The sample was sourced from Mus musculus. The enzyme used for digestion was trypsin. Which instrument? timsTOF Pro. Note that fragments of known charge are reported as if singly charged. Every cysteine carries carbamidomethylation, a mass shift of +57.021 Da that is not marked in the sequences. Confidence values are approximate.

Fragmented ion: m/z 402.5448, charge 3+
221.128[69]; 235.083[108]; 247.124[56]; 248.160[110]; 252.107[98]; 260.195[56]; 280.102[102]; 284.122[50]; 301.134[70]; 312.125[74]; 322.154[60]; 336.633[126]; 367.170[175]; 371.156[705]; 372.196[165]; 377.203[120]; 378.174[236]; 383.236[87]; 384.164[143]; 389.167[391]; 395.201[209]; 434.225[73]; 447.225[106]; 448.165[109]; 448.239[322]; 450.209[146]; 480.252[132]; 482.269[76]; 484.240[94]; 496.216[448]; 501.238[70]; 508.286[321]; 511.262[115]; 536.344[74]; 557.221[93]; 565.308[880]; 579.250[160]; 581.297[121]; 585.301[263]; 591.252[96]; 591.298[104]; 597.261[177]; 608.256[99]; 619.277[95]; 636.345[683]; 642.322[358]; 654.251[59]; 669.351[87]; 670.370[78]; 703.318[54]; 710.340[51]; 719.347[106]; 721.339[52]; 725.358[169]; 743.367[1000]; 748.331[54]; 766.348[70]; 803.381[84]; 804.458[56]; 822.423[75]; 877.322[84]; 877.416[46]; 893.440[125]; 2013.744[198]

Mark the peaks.
mz,ion
248.160,y(2)
377.203,y(3)
448.239,y(4)
585.301,y(5)
642.322,y(6)
743.367,y(7)
725.358,y(7)-H2O
221.128,a(2)
367.170,internal-TGHA

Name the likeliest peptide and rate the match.
1. TFTITGHAETK | confident

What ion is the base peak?
The m/z 743.367 peak is y(7), meaning the last 7 residues (TGHAETK), charge 1+.

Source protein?
Transcription factor BTF3 (Btf3, Q64152), residues 129 to 139.

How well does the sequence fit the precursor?
The theoretical value, m/z 402.5435, yields a relative error of +3.1 ppm.